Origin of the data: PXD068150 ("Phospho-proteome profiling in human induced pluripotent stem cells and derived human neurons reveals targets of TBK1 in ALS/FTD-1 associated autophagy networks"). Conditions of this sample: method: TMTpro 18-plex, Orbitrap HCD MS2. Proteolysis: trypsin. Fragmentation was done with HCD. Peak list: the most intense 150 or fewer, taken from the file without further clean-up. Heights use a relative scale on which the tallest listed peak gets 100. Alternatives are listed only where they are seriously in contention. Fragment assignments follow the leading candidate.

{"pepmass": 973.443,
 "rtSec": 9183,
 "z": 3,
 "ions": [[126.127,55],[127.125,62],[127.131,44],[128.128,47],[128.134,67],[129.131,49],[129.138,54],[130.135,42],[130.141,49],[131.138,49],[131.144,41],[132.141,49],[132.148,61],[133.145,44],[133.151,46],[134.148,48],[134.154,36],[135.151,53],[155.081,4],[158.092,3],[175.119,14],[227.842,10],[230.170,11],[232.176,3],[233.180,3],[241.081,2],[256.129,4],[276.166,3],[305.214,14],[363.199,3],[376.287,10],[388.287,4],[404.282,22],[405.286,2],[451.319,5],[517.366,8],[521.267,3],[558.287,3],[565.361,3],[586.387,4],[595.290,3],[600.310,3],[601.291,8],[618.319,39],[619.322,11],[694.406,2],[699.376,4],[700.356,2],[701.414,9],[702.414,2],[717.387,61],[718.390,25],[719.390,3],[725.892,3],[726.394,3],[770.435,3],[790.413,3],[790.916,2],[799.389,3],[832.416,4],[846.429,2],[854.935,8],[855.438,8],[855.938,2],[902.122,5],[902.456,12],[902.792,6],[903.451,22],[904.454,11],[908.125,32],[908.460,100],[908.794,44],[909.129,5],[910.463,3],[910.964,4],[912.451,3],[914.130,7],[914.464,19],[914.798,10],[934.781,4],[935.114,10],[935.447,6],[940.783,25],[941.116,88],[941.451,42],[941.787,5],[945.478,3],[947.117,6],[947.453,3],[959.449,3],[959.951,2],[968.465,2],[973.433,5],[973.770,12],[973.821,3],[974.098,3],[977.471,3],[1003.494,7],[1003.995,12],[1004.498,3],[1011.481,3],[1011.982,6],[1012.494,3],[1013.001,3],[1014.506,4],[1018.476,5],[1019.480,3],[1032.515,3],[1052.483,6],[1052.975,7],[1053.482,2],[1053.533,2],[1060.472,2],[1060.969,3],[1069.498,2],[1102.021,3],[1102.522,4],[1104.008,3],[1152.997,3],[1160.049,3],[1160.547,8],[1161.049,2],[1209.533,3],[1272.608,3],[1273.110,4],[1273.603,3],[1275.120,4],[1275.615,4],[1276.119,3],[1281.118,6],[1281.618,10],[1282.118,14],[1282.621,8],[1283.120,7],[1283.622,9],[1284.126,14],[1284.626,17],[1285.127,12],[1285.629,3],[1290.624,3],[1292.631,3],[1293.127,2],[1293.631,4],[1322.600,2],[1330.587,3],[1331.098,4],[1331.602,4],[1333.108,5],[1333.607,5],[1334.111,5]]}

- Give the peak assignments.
  126.127 [reporter ion]; 127.125 [reporter ion]; 127.131 [reporter ion]; 128.128 [reporter ion]; 128.134 [reporter ion]; 129.131 [reporter ion]; 129.138 [reporter ion]; 130.135 [reporter ion]; 130.141 [reporter ion]; 131.138 [reporter ion]; 131.144 [reporter ion]; 132.141 [reporter ion]; 132.148 [reporter ion]; 133.145 [reporter ion]; 133.151 [reporter ion]; 134.148 [reporter ion]; 134.154 [reporter ion]; 135.151 [reporter ion]; 158.092 [y1-NH3+]; 175.119 [y1+]; 256.129 [internal PGT]; 276.166 [y2+]; 305.214 [whole tag]; 363.199 [y3+]; 376.287 [a1+]; 404.282 [b1+]; 405.286 [b1+ iso1]; 517.366 [b2+]; 521.267 [y5+]; 586.387 [b3-H3PO4+]; 600.310 [y6-H2O+]; 601.291 [y6-NH3+]; 618.319 [y6+]; 619.322 [y6+ iso1]; 699.376 [y7-H2O+]; 700.356 [y7-NH3+]; 701.414 [b4-H3PO4+]; 702.414 [b4-H3PO4+ iso1]; 717.387 [y7+]; 718.390 [y7+ iso1]; 719.390 [y7+ iso2]; 725.892 [y11++]; 726.394 [y11++ iso1]; 790.413 [y12++]; 790.916 [y12++ iso1]; 799.389 [b4+]; 832.416 [y8+]; 846.429 [y13-NH3++]; 854.935 [y13++]; 855.438 [y13++ iso1]; 855.938 [y13++ iso2]; 903.451 [y9+]; 904.454 [y9+ iso1]; 912.451 [y14++]; 940.783 [parent-H3PO4+++]; 959.449 [b11-H3PO4++]; 959.951 [b11-H3PO4++ iso1]; 968.465 [y15-NH3++]; 1011.481 [y16-H3PO4++]; 1011.982 [y16-H3PO4++ iso1]; 1018.476 [y10+]; 1019.480 [y10+ iso1]; 1052.483 [b13-H3PO4++]; 1060.472 [y16++]; 1060.969 [y16++ iso1]; 1102.021 [b14-H3PO4++]; 1102.522 [b14-H3PO4++ iso1]

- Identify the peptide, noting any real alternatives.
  {"(tmtpro)-VLS(ph)DS(ph)EDEEK(tmtpro)DADVPGTSTR": "99%"}

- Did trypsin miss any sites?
  The number of missed sites is 1: after K10.

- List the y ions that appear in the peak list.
  y1, y2, y3, y5, y6, y7, y8, y9, y10, y11, y12, y13, y14 and y16.